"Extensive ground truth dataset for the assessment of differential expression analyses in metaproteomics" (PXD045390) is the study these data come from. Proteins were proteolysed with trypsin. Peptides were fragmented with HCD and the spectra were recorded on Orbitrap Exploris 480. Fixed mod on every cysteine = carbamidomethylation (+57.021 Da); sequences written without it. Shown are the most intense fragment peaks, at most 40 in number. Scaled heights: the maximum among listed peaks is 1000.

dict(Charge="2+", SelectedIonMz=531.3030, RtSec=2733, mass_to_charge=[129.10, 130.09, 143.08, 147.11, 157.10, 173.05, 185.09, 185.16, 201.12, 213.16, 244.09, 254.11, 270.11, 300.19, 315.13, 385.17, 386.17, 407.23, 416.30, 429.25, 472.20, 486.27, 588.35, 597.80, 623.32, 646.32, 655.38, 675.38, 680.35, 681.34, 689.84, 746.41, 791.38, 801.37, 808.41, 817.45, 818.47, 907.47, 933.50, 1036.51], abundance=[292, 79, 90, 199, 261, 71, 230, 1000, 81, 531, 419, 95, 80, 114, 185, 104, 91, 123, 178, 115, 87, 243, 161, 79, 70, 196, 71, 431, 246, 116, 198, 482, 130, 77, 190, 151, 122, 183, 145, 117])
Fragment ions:
- y1-H2O, 129.10
- y1-NH3, 130.09
- y1, 147.11
- y3, 407.23
- b6, 655.38
- y7, 818.47
- y8, 933.50
Leading candidate: KDGLIQPYK (0.90)
Elemental formula: C49H80N12O14; Intensity explained: 13%; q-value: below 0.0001; Neutral mass: 1060.591 Da
Another precursor seems to contribute: VLSPSAEVQGHGPGQK [z=3] - b2 213.16, b3 300.19, y4 429.25, y5 486.27, y6 623.32, y7 680.35, y8 808.41, y9 907.47, y10 1036.51